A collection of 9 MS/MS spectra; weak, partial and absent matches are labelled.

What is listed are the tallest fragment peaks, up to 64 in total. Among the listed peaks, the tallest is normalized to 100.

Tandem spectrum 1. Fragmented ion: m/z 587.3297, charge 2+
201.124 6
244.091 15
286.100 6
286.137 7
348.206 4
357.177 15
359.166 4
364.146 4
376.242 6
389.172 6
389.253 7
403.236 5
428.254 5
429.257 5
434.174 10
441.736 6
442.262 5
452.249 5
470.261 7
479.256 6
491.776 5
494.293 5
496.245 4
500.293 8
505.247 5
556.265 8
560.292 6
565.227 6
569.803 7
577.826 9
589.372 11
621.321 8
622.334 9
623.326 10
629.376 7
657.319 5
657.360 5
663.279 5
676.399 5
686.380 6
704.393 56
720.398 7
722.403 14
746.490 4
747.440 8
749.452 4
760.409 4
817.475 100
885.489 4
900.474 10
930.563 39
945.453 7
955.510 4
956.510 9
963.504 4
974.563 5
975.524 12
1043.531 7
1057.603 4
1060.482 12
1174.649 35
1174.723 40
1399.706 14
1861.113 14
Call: DQIIDSLK[+86.0368]R (90%)
Labelled peaks: y6 at 817.475, y5 at 704.393, y7 at 930.563, b2 at 244.091, b3 at 357.177, y4 at 589.372, b4 at 470.261, y2 at 389.253, y5-H2O at 686.380, b4-H2O at 452.249

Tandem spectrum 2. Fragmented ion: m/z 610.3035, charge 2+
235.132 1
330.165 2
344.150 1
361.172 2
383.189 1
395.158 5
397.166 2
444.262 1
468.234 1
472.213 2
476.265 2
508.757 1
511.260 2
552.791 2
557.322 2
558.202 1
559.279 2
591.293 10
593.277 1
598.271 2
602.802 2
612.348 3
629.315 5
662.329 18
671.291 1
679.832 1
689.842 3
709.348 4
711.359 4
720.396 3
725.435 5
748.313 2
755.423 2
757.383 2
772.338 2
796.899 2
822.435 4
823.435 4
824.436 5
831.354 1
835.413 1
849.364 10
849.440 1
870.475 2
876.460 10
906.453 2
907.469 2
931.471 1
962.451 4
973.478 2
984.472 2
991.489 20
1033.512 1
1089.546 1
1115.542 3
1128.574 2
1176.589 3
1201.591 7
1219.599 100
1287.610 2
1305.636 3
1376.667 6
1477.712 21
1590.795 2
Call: DLDK[+86.0368]ADGMIR (90%)
Labelled peaks: precursor at 1219.599, y8 at 991.489, y6 at 662.329, y5 at 591.293, y7 at 876.460, b5 at 629.315, y4 at 476.265, y8-H2O at 973.478, y9++ at 552.791, b3 at 344.150

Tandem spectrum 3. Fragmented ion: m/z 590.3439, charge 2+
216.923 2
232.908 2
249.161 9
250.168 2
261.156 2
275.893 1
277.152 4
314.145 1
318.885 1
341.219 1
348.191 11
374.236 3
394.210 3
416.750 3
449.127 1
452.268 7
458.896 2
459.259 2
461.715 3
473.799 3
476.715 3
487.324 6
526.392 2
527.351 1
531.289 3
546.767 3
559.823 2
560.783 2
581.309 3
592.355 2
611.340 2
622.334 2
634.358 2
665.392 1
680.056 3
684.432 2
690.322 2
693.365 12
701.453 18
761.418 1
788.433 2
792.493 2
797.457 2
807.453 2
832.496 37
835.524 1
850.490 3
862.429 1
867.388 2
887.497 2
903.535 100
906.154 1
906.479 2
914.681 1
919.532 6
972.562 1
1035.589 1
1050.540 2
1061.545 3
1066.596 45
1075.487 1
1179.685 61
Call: IYAMK[+86.0368]ILNK (90%)
Labelled peaks: y7 at 903.535, precursor at 1179.685, y8 at 1066.596, y6 at 832.496, y5 at 701.453, b5 at 693.365, b3 at 348.191, a2 at 249.161, y7++ at 452.268, b7 at 919.532, y4 at 487.324, b2 at 277.152, y3 at 374.236, y6++ at 416.750, y2 at 261.156, y5-NH3 at 684.432, b6-H2O at 788.433, int ILN at 341.219

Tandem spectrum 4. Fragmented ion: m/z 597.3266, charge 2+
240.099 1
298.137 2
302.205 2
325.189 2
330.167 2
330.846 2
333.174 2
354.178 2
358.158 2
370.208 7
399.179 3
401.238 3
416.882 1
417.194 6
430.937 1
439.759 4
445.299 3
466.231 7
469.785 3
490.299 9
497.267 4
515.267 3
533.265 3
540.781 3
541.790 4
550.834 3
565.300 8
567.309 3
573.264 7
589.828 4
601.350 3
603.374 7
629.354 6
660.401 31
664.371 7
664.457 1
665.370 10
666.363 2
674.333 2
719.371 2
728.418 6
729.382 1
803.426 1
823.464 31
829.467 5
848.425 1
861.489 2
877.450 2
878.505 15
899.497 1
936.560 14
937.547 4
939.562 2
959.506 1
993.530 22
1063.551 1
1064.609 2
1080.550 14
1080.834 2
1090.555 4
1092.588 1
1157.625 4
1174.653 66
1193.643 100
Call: LSDK[+86.0368]VVTSMK (90%)
Labelled peaks: precursor at 1193.643, y8 at 993.530, y7 at 878.505, y9 at 1080.550, y5 at 565.300, y6 at 664.371, y4 at 466.231, b5 at 629.354, b6 at 728.418, b7 at 829.467, y7++ at 439.759, y8++ at 497.267, y9++ at 540.781, b9-H2O++ at 515.267, b3-H2O at 298.137, y7-NH3 at 861.489, y9-NH3 at 1063.551

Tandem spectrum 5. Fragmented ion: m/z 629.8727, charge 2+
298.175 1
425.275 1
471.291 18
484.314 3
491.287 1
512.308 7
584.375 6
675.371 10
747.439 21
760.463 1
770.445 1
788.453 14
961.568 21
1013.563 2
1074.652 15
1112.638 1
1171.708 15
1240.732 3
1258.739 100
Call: SPIK[+86.0368]YIPQVK (90%)
Labelled peaks: precursor at 1258.739, y7 at 961.568, y6 at 747.439, y4 at 471.291, y8 at 1074.652, y9 at 1171.708, b6 at 788.453, b5 at 675.371, b4 at 512.308, y5 at 584.375, a4 at 484.314, b8 at 1013.563, int PIK[+86.0368] at 425.275, b6-H2O at 770.445, int IK[+86.0368]Y at 491.287, b9 at 1112.638, b3 at 298.175, a6 at 760.463

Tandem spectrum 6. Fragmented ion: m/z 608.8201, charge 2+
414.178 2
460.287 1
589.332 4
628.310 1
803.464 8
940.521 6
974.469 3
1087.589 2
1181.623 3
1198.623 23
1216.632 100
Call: EFHK[+86.0368]EITAR (90%)
Labelled peaks: precursor at 1216.632, y6 at 803.464, y7 at 940.521, y5 at 589.332, b3 at 414.178, y8 at 1087.589, y4 at 460.287, b4 at 628.310

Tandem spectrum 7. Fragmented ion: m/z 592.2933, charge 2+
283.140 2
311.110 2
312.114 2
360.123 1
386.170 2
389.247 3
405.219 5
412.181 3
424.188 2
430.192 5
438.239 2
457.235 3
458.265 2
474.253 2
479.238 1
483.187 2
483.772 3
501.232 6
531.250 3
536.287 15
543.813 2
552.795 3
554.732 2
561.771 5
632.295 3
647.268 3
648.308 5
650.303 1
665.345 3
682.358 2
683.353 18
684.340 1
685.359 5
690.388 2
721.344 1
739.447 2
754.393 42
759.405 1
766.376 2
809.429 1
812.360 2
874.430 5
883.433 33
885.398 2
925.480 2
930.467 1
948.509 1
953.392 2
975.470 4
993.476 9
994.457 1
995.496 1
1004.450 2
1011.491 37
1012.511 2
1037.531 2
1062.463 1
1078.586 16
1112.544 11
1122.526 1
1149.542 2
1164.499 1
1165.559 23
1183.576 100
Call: ATQEAFM[+15.9949]K[+86.0368]R (90%)
Labelled peaks: precursor at 1183.576, y5 at 754.393, y7 at 1011.491, y6 at 883.433, y4 at 683.353, y3 at 536.287, y8 at 1112.544, y7-H2O at 993.476, b5 at 501.232, b4 at 430.192, b6 at 648.308, b4-H2O at 412.181, y2 at 389.247, y4-H2O at 665.345, b3-H2O at 283.140, y7-NH3 at 994.457

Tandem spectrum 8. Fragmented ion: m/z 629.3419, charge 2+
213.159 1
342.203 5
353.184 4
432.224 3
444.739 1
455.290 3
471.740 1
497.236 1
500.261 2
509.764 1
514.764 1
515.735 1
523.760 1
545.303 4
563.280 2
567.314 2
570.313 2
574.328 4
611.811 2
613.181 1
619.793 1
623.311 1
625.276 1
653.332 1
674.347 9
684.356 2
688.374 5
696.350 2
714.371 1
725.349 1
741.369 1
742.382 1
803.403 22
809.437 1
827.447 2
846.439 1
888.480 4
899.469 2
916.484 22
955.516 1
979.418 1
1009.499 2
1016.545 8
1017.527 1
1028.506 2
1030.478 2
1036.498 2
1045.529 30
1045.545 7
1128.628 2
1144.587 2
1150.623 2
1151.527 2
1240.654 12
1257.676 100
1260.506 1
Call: LVEIDNGK[+86.0368]QR (90%)
Labelled peaks: precursor at 1257.676, y8 at 1045.529, y7 at 916.484, y6 at 803.403, b3 at 342.203, y5 at 688.374, y4 at 574.328, b4 at 455.290, b5 at 570.313, y7-NH3 at 899.469, b6 at 684.356, y8-NH3 at 1028.506, y9 at 1144.587, b8 at 955.516, b2 at 213.159, b7 at 741.369

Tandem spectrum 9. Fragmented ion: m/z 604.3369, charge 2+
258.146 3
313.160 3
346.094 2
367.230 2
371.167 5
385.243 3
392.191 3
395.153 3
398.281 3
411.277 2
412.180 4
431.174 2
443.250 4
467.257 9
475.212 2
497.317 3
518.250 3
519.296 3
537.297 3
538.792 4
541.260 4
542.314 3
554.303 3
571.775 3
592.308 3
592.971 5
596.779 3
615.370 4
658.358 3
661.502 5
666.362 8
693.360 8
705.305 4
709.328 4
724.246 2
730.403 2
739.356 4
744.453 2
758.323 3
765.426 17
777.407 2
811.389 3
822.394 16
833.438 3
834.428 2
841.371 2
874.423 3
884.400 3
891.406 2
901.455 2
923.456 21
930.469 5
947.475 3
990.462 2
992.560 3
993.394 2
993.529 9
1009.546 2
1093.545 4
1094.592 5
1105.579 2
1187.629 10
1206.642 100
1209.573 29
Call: ITDIVNK[+86.0368]YR (40%)
Labelled peaks: y5 at 765.426, y7 at 993.529, y4 at 666.362, y8 at 1094.592, b4 at 443.250, y8-H2O++ at 538.792, b5 at 542.314

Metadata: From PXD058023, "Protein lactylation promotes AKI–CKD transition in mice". The biological source of the sample is Mus musculus. Protein cleavage by trypsin. Spectra from timsTOF Pro. These are deconvoluted peaks, so an ion of higher charge, the precursor included, can appear at its 1+ m/z.